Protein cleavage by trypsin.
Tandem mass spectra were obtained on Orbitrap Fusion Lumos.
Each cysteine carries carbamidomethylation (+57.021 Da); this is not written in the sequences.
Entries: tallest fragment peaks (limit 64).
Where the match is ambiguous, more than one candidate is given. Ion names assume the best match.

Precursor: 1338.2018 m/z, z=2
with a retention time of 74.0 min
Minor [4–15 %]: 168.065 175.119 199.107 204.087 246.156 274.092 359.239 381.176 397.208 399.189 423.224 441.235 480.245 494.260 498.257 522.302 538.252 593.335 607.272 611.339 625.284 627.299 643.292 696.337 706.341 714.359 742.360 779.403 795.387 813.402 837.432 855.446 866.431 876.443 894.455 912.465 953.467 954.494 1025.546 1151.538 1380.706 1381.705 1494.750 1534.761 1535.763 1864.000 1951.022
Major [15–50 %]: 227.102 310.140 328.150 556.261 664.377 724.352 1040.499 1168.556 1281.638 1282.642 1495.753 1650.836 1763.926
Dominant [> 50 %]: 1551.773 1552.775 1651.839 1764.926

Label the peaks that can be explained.
- 175.119: y1
- 246.156: y2
- 359.239: y3
- 522.302: y4
- 593.335: y5
- 664.377: y6
- 779.403: y7
- 866.431: y8
- 953.467: y9
- 1040.499: y10
- 1168.556: y11
- 1281.638: y12
- 1380.706: y13
- 1494.750: y14
- 1551.773: y15
- 1650.836: y16
- 1763.926: y17
- 397.208: b4
- 498.257: b5
- 611.339: b6
- 813.402: b8
- 912.465: b9
- 1025.546: b10
- 1151.538: y11-17
- 1534.761: y15-17
- 480.245: b5-18
- 795.387: b8-18
- 894.455: b9-18
- 310.140: PET-18 internal
- 328.150: PET internal
- 399.189: APET internal
- 441.235: PETI internal
- 556.261: PETID internal
- 643.292: PETIDS internal
- 1282.642: y12 13C
- 1495.753: y14 13C
- 1535.763: y15-17 13C
- 1552.775: y15 13C
- 1651.839: y16 13C

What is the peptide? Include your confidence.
{"VAPETIDSVIVGNVIQSSSDAAYLAR": 0.99}

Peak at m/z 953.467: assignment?
That peak, m/z 953.467, is y9: the last 9 residues (SSDAAYLAR), charge 1+.

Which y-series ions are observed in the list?
y1, y2, y3, y4, y5, y6, y7, y8, y9, y10, y11, y12, y13, y14, y15, y16 and y17.

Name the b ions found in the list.
b4, b5, b6, b8, b9 and b10.